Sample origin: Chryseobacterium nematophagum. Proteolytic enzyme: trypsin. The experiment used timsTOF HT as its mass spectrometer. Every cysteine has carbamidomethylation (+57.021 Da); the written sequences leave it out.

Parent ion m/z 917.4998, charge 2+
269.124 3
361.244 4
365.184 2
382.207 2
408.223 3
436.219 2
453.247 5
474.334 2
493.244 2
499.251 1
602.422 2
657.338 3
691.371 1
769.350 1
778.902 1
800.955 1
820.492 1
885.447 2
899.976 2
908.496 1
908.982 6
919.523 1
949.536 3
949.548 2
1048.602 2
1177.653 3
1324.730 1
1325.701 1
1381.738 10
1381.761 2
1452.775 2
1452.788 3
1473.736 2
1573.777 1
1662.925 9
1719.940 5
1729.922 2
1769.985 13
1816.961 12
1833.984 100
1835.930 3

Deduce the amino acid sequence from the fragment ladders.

The neutral mass of the precursor (m/z 917.4998, 2+) is 1832.985 Da.

Series: y; read from: C-terminus; start: water plus a proton (19.018):
y? 361.244: +342.226 = residues left unassigned
y? 474.334: +113.090 = L/I
y? 602.422: +128.088 = K
y? 820.492: +218.070 = a gap (could be A + M(+15.99), or M + S, in either order)
y? 949.536: +129.044 = E
y? 1048.602: +99.066 = V
y? 1177.653: +129.051 = E
y? 1324.730: +147.077 = F
y? 1381.738: +57.008 = G
y? 1452.775: +71.037 = A
y? 1662.925: +210.150 = a gap (could be L/I + P, in either order)
y? 1719.940: +57.015 = G
Beyond the last y ion, up to the whole peptide (MH+): 114.05 = N

Stepping through the b ions from the N-terminus, beginning from a proton (1.007):
b? 269.124: +268.117 = a gap (could be H + M, in either order)
b? 382.207: +113.083 = L/I
b? 453.247: +71.040 = A
b? 657.338: +204.091 = a gap (could be F + G, in either order)
b? 885.447: +228.109 = a gap (could be D + L/I, or E + V, or M + P, in either order)
b? 1473.736: +588.289 = residues left unassigned
Remaining mass between the last b ion and MH+ - H2O: 342.25 = residues left unassigned

b 269.124 plus y 1662.925 differs from the neutral mass plus two protons by 97.05 = P

From these steps alone: NGPLAGFEVE{218.070}KL{342.226}. I and L are not distinguished.

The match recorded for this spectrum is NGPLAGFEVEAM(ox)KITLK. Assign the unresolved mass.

Gap 218.070 -> AM(ox) (218.073)
Gap 342.226 -> TLK (342.227)
The peptide's calculated mass is 1832.971 Da.

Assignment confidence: near certain, 99%
Matched peaks:
1833.984 p
1381.738 y12
1662.925 y15
908.982 p-NH3++
1719.940 y16
453.247 b5
361.244 y3
657.338 b7
269.124 b3
1177.653 y10
949.536 y8
1452.775 y13
885.447 b9
474.334 y4
382.207 b4
1048.602 y9
1473.736 b14
493.244 b6-NH3
602.422 y5
436.219 b5-NH3
365.184 b4-NH3
778.902 b15-H2O++
820.492 y7
691.371 y12++
908.496 p-H2O++
769.350 b8-NH3
1324.730 y11